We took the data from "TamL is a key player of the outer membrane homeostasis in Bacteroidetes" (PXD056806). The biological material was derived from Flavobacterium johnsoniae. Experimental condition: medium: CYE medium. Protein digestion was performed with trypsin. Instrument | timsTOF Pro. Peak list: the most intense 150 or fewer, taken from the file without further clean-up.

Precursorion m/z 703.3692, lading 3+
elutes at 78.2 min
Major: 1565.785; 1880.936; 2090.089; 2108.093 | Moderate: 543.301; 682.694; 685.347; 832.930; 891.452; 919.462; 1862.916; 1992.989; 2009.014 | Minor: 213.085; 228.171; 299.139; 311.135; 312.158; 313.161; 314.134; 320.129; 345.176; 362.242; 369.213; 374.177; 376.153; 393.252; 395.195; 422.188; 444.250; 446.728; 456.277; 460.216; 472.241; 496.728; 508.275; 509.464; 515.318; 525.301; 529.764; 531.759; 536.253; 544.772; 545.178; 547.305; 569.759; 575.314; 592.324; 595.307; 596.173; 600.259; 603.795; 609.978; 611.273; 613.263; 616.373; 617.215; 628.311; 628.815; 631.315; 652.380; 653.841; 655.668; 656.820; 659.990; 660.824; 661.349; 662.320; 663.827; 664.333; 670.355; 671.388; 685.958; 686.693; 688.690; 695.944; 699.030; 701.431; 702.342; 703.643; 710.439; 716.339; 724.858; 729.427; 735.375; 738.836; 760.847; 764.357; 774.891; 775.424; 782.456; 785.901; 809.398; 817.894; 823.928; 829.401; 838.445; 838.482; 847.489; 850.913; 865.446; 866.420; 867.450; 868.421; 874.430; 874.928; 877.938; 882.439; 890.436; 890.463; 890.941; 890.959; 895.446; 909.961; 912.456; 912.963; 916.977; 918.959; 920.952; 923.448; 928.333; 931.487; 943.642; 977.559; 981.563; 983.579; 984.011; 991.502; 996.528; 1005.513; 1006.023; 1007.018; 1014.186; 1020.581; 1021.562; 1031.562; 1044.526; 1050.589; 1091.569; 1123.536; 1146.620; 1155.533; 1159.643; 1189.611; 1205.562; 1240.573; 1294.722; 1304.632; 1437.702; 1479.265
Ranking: unassigned
Measured neutral mass: 2107.086 Da